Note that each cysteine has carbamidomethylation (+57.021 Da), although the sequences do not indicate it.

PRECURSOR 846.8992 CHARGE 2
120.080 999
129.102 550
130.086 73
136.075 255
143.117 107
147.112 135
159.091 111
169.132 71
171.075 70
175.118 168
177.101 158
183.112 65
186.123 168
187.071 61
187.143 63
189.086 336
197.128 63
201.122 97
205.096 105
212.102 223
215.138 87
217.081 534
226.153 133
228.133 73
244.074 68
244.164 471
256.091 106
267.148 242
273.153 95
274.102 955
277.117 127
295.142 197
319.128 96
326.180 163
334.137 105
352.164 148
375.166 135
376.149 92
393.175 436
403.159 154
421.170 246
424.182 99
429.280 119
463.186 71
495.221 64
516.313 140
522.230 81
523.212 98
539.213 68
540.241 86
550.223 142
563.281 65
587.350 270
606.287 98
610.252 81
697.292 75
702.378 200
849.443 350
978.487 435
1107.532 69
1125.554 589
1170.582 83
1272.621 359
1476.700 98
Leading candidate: SEGFFFEFDASGKPK
Posterior probability: 0.99
Chemical formula: C80H109N17O24
Intensity explained: 78%
Bonds covered: 12 of 14
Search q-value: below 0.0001
From protein: ATP synthase subunit b (PHATR_43841, B5Y4I1)
Protein positions: 356-370
Organism: Phaeodactylum tricornutum
Observed mass: 1691.784 Da
Order not fixed by the main ion series: S1-E2, G12-K13
Peak annotations: immonium F (120.080); b3 (274.102); y10 (1125.554); y1-H2O (129.102); b2 (217.081); y2 (244.164); a4 (393.175); y9 (978.487); y11 (1272.621); y8 (849.443); a2 (189.086); y6 (587.350); b4 (421.170); internal-FF-CO (267.148); y7 (702.378); internal-FF (295.142); internal-GK (186.123); internal-GF-CO (177.101); b4-H2O (403.159); internal-GFF (352.164); b5-H2O (550.223); y5 (516.313); y1 (147.112); y2-H2O (226.153); internal-FE (277.117); y4 (429.280); b3-H2O (256.091); internal-GF (205.096); internal-EGF (334.137); internal-FFE (424.182); y13 (1476.700); internal-SGK (273.153); b6-H2O (697.292); y1-NH3 (130.086); internal-FEFD (539.213); y10^2 (563.281); internal-EG (187.071)

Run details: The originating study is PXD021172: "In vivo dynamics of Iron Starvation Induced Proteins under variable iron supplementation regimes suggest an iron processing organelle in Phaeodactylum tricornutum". The sample analysed here came from Phaeodactylum tricornutum. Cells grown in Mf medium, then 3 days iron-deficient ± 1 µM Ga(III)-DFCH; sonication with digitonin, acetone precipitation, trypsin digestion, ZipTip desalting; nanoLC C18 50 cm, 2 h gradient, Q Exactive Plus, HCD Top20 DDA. Recorded for this sample: material: cells. Digestion of the proteins employed trypsin. Source instrument: Q Exactive Plus.